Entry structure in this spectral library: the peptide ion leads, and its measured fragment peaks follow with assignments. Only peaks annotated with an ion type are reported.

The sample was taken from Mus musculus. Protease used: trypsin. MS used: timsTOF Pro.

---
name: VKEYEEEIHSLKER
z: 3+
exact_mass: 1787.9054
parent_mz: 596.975
peakList:
  265.120: 26  # internal EY-CO
  293.113: 20  # internal EY
  357.212: 41  # b3
  380.190: 14  # internal EIH
  388.136: 14  # internal EEE
  404.148: 20  # internal EYE-H2O
  422.154: 24  # internal EYE
  432.257: 42  # y3
  497.279: 24  # y8-H2O 2+
  545.338: 75  # y4
  551.196: 31  # internal EYEE
  579.280: 25  # b9 2+
  632.372: 273  # y5
  649.323: 13  # b5
  734.383: 21  # b12-H2O 2+
  769.431: 325  # y6
  882.513: 123  # y7
  907.406: 29  # b7
  993.550: 11  # y8-H2O
  1002.471: 12  # b8-H2O
  1011.561: 65  # y8
  1020.487: 23  # b8
  1140.601: 136  # y9
  1251.619: 46  # y10-H2O
  1269.653: 160  # y10
  1432.695: 476  # y11
  1543.735: 293  # y12-H2O
  1561.746: 999  # y12
  1672.818: 165  # y13-NH3
  1689.838: 697  # y13
  1788.912: 653  # prec
Posterior probability: 0.99

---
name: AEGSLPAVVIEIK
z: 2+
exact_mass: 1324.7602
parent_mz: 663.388
peakList:
  317.148: 26  # a4
  327.133: 53  # b4-H2O
  345.139: 58  # b4
  367.232: 43  # internal PAVV
  371.228: 14  # y3-H2O
  389.243: 11  # y3
  430.230: 80  # a5
  440.215: 61  # b5-H2O
  458.222: 35  # b5
  480.320: 17  # internal PAVVI
  502.321: 47  # y4
  601.392: 59  # y5
  609.360: 136  # internal PAVVIE
  700.462: 36  # y6
  771.494: 45  # y7
  824.440: 21  # b9
  868.549: 999  # y8
  981.634: 94  # y9
  1068.667: 22  # y10
  1125.690: 145  # y11
Posterior probability: 0.99